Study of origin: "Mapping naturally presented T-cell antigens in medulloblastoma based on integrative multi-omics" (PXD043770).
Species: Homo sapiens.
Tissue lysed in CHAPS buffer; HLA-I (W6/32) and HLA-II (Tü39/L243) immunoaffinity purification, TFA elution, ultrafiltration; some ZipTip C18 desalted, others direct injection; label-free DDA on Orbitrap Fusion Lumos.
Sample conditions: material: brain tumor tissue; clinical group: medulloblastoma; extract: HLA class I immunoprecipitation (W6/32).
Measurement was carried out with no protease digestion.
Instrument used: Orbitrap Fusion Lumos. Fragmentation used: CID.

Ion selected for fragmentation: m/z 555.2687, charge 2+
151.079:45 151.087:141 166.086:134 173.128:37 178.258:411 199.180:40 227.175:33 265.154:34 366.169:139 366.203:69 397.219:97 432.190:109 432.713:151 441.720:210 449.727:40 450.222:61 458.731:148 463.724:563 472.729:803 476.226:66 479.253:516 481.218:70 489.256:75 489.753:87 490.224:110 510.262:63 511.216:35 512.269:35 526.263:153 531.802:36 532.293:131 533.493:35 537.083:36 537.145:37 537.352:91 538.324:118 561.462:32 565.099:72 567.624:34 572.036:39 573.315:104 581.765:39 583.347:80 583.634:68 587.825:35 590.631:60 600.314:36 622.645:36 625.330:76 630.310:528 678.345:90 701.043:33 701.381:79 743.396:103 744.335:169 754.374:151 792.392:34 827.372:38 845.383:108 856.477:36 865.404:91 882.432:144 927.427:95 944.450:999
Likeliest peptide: VAM(+15.99)NPTNTVF
ID confidence: 0.99
Molecular formula: C48H76N12O16S
Monoisotopic mass: 1108.5223 Da
Share of listed intensity explained: 22%
Protein match: Heat shock cognate 71 kDa protein (HSPA8, P11142)
Taxon: Homo sapiens
Neutral mass: 1108.523 Da
Residues whose order the peaks leave open: V1-M3, P5-N7
Fragment ions: 166.09: y(1); 265.15: y(2); 366.20: y(3); 432.19: b(4); 678.35: y(6); 744.34: b(7); 792.39: y(7); 827.37: b(8)-H2O; 845.38: b(8); 927.43: b(9)-NH3; 944.45: b(9)